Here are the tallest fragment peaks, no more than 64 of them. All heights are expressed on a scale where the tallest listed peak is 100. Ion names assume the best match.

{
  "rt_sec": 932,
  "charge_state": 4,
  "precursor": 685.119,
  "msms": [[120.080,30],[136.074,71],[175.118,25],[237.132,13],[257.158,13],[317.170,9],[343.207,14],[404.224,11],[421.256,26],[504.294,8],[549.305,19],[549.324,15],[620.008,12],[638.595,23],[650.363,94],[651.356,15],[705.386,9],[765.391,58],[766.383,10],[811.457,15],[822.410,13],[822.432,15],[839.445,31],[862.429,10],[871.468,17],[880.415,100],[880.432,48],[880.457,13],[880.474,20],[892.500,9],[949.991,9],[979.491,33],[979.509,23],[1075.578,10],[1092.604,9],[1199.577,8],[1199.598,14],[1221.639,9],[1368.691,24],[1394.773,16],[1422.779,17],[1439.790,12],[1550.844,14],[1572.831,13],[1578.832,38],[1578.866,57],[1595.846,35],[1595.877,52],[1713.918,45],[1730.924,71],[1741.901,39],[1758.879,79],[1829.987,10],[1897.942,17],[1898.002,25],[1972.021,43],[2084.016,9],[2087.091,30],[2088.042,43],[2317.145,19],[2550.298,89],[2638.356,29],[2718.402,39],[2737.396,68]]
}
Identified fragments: y1 at 175.118; y3 at 421.256; y4 at 549.305; y5 at 650.363; y6 at 765.391; y7 at 880.415; y8 at 979.491; y10 at 1199.577; y16++ at 949.991; y23 at 2638.356; b3 at 343.207; b8 at 839.445; b10 at 1092.604; b13 at 1439.790; b15 at 1595.877; b17+++ at 620.008; b19 at 2088.042; b21 at 2317.145; y2-NH3 at 257.158; y3-NH3 at 404.224; y5-NH3++ at 317.170; b8-NH3 at 822.432; b10-NH3 at 1075.578; b13-NH3 at 1422.779; b15-NH3 at 1578.866; b16-NH3 at 1741.901; b16-NH3++ at 871.468; a8 at 811.457; p at 2737.396; int(RFIS) at 504.294; immonium F at 120.080; immonium Y at 136.074; y5 M+1 at 651.356; y6 M+1 at 766.383
Rank 1: VSRPGRGEPRFISVGYVDDTQFVR
Estimated confidence: 99%
Theoretical neutral mass: 2736.4096 Da | Matched intensity: 55% | Cleavages seen: 14 of 23 | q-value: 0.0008 | Measured neutral mass: 2736.447 Da | Order not fixed by the main ion series: S2-R3, P4-E8, P9-R10, F11-S13, F22-V23

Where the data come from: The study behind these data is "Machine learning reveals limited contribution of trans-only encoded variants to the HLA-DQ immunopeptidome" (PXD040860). The biological material was derived from Homo sapiens. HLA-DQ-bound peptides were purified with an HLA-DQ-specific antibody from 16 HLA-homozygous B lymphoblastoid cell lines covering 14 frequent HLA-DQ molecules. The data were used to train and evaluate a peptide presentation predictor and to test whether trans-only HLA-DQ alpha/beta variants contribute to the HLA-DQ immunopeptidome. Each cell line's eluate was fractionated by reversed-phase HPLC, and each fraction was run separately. Which protease was used? None; the peptides were measured undigested. MS used: TripleTOF 5600.